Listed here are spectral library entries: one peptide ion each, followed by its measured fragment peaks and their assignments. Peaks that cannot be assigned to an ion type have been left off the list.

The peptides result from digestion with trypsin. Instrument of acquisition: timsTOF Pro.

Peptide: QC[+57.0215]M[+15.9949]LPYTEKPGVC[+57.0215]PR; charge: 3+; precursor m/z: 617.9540
261.120	4	int. PY
343.174	4	y6++
418.120	3	b3-H2O+
419.107	7	b3-NH3+
432.199	11	y3+
491.211	7	int. PYTE
531.196	17	b4-H2O+
549.213	3	b4+
571.264	7	y5-NH3+
588.293	9	y5+
603.795	4	y10++
643.320	6	y11-H2O++
668.318	8	y6-NH3+
685.342	100	y6+
782.377	8	y13++
796.408	3	y7-NH3+
813.438	13	y7+
942.484	10	y8+
Est. probability: 0.99